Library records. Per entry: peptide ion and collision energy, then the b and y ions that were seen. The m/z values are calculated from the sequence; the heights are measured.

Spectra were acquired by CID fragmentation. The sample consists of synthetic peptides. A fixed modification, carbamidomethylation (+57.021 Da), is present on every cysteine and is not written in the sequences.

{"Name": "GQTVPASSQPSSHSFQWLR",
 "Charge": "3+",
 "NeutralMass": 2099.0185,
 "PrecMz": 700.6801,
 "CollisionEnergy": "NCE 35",
 "masses": [287.135, 288.203, 301.674, 386.203, 474.282, 483.256, 487.254, 530.770, 554.293, 602.341, 622.812, 641.325, 676.315, 728.357, 730.357, 749.409, 773.873, 809.392, 813.879, 836.441, 856.416, 857.918, 907.453, 953.469, 957.977, 1040.501, 1060.532, 1127.533, 1244.617, 1372.676],
 "heights": [2, 1, 1, 4, 1, 1, 1, 1, 1, 1, 1, 1, 1, 1, 1, 5, 1, 1, 1, 1, 1, 100, 12, 1, 19, 1, 1, 1, 1, 1],
 "ion": ["b3", "y2", "y4++", "b4", "y3", "b5", "y7++", "y8++", "b6", "y4", "y10++", "b7", "b14++", "b8", "y12++", "y5", "y13++", "y14++", "b16++", "y6", "b9", "y15++", "y16++", "b10", "y17++", "b11", "y8", "b12", "y10", "y11"]}

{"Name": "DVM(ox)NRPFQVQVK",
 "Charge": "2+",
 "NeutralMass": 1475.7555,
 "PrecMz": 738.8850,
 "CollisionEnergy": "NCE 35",
 "masses": [215.103, 246.181, 362.138, 365.171, 374.240, 423.248, 438.705, 473.308, 501.298, 502.735, 552.269, 558.320, 601.367, 616.298, 631.837, 632.282, 665.832, 681.372, 748.435, 845.488, 876.403, 1001.589, 1004.462, 1103.530, 1115.632, 1231.589, 1262.667, 1330.657],
 "heights": [1, 6, 2, 1, 8, 1, 1, 11, 2, 18, 23, 7, 7, 27, 34, 34, 23, 100, 1, 19, 13, 1, 26, 31, 5, 31, 1, 31],
 "ion": ["b2", "y2", "b3", "b6++", "y3", "y7++", "b7++", "y4", "y8++", "b8++", "b9++", "y9++", "y5", "b10++", "y10++", "b5", "b11++", "y11++", "y6", "y7", "b7", "y8", "b8", "b9", "y9", "b10", "y10", "b11"]}

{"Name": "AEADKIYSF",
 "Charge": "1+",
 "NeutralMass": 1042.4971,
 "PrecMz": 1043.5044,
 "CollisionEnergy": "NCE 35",
 "masses": [387.151, 416.182, 515.246, 529.266, 628.330, 657.361, 772.388, 791.393, 843.425, 878.425, 972.467],
 "heights": [13, 1, 25, 1, 100, 12, 8, 96, 19, 68, 1],
 "ion": ["b4", "y3", "b5", "y4", "b6", "y5", "y6", "b7", "y7", "b8", "y8"]}

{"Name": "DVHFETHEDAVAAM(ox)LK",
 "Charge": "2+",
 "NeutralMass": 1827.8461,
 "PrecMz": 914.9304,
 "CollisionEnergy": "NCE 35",
 "masses": [260.197, 352.162, 407.232, 417.723, 478.269, 482.244, 498.215, 499.230, 549.307, 555.728, 591.247, 601.298, 628.273, 640.781, 648.375, 676.299, 711.818, 719.412, 729.320, 739.353, 785.336, 807.883, 834.439, 841.878, 857.417, 866.379, 963.482, 995.422, 1100.541, 1110.449, 1181.486, 1201.588, 1280.554, 1330.631, 1351.591, 1422.628, 1477.699, 1569.664, 1682.748, 1713.827],
 "heights": [1, 31, 12, 1, 14, 4, 2, 19, 37, 4, 14, 2, 39, 17, 10, 24, 37, 36, 22, 20, 53, 92, 21, 27, 100, 24, 25, 24, 45, 44, 20, 54, 51, 42, 22, 21, 32, 6, 3, 1],
 "ion": ["y2", "b3", "y3", "y8++", "y4", "y9++", "b8++", "b4", "y5", "b9++", "b10++", "y11++", "b5", "b11++", "y6", "b12++", "b13++", "y7", "b6", "y13++", "b14++", "y14++", "y8", "b15++", "y15++", "b7", "y9", "b8", "y10", "b9", "b10", "y11", "b11", "y12", "b12", "b13", "y13", "b14", "b15", "y15"]}

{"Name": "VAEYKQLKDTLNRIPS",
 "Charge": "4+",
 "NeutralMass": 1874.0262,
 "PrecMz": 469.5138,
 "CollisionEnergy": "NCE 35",
 "masses": [171.113, 203.103, 236.648, 293.669, 296.160, 300.155, 316.187, 348.533, 350.211, 359.198, 360.190, 416.732, 428.914, 430.575, 458.248, 463.219, 480.779, 520.623, 522.296, 525.967, 538.293, 558.318, 568.981, 578.838, 586.331, 588.817, 590.668, 591.314, 592.660, 642.867, 645.359, 699.415, 702.380, 706.915, 719.372, 780.431, 788.446, 800.462, 832.456, 885.499, 915.489],
 "heights": [6, 12, 1, 1, 1, 2, 2, 1, 1, 1, 1, 11, 3, 9, 5, 9, 1, 19, 1, 10, 2, 100, 39, 3, 38, 10, 10, 4, 52, 2, 10, 1, 5, 1, 2, 1, 1, 1, 2, 1, 1],
 "ion": ["b2", "y2", "y4++", "y5++", "b5++", "b3", "y3", "y9+++", "y6++", "b9+++", "b6++", "b7++", "y11+++", "b11+++", "y8++", "b4", "b8++", "b13+++", "y9++", "y13+++", "b9++", "b14+++", "y14+++", "y10++", "y5", "b10++", "b15+++", "b5", "y15+++", "y11++", "b11++", "y6", "b12++", "y12++", "b6", "b13++", "y13++", "y7", "b7", "b15++", "y8"]}

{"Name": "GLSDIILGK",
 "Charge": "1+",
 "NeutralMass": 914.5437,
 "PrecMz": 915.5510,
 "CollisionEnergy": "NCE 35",
 "masses": [258.145, 317.218, 373.172, 430.302, 486.256, 543.386, 599.340, 658.413, 712.424, 745.445, 769.445, 858.529],
 "heights": [1, 37, 21, 47, 62, 41, 100, 12, 63, 27, 38, 2],
 "ion": ["b3", "y3", "b4", "y4", "b5", "y5", "b6", "y6", "b7", "y7", "b8", "y8"]}

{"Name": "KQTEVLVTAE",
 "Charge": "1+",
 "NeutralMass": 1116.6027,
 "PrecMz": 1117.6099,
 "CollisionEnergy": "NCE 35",
 "masses": [320.145, 358.208, 419.214, 487.251, 532.298, 586.320, 631.366, 699.404, 760.409, 798.472, 861.456, 899.520, 970.557, 989.515],
 "heights": [1, 1, 1, 3, 1, 14, 1, 23, 1, 100, 1, 52, 88, 2],
 "ion": ["y3", "b3", "y4", "b4", "y5", "b5", "y6", "b6", "y7", "b7", "y8", "b8", "b9", "y9"]}

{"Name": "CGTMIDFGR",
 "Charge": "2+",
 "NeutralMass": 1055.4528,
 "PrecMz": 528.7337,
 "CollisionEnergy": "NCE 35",
 "masses": [175.119, 218.059, 232.140, 304.164, 319.107, 379.209, 420.208, 450.148, 494.236, 563.232, 607.320, 678.259, 738.360, 825.327, 839.408, 882.348, 896.429],
 "heights": [13, 17, 10, 1, 46, 52, 7, 19, 100, 19, 72, 20, 61, 7, 34, 9, 5],
 "ion": ["y1", "b2", "y2", "y5++", "b3", "y3", "y7++", "b4", "y4", "b5", "y5", "b6", "y6", "b7", "y7", "b8", "y8"]}

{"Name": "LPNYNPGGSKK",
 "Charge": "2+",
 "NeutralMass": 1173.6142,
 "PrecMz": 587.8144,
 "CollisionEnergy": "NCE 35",
 "masses": [211.144, 238.645, 275.208, 287.171, 325.187, 344.193, 362.240, 419.261, 425.725, 476.283, 482.746, 488.250, 531.272, 573.336, 602.293, 687.378, 699.346, 756.367, 813.389, 850.442, 900.421, 964.485, 1028.516, 1061.537],
 "heights": [2, 1, 1, 1, 1, 1, 1, 1, 1, 2, 17, 5, 100, 19, 7, 11, 1, 1, 1, 8, 3, 13, 9, 2],
 "ion": ["b2", "y5++", "y2", "y6++", "b3", "y7++", "y3", "y4", "y8++", "y5", "y9++", "b4", "y10++", "y6", "b5", "y7", "b6", "b7", "b8", "y8", "b9", "y9", "b10", "y10"]}

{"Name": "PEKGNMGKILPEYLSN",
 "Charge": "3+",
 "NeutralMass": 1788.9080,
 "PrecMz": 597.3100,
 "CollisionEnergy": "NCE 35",
 "masses": [220.093, 227.103, 329.155, 333.177, 355.198, 357.666, 412.219, 421.713, 478.255, 496.240, 526.262, 534.797, 538.803, 567.314, 583.324, 625.283, 647.845, 657.302, 714.324, 718.366, 722.336, 729.376, 782.414, 785.919, 829.435, 835.420, 842.419, 948.504, 955.503, 1068.587, 1076.599, 1133.620],
 "heights": [7, 1, 1, 3, 1, 1, 1, 2, 5, 4, 4, 36, 5, 4, 5, 1, 9, 10, 9, 1, 17, 25, 2, 100, 88, 1, 2, 1, 1, 1, 1, 1],
 "ion": ["y2", "b2", "b6++", "y3", "b3", "b7++", "b4", "b8++", "b9++", "y4", "b5", "b10++", "y9++", "y10++", "b11++", "y5", "b12++", "b6", "b7", "y13++", "y6", "b13++", "y14++", "b14++", "b15++", "y7", "b8", "y8", "b9", "b10", "y9", "y10"]}

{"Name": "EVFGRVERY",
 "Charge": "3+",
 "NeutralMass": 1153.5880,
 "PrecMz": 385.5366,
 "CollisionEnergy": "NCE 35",
 "masses": [182.081, 229.118, 234.116, 283.650, 295.158, 338.182, 344.692, 361.701, 390.212, 409.214, 433.208, 463.746, 467.225, 487.264, 566.293, 589.309],
 "heights": [3, 1, 1, 2, 1, 2, 1, 6, 100, 1, 1, 40, 14, 1, 5, 2],
 "ion": ["y1", "b2", "y3++", "y4++", "b5++", "y2", "b6++", "y5++", "y6++", "b7++", "b4", "y7++", "y3", "b8++", "y4", "b5"]}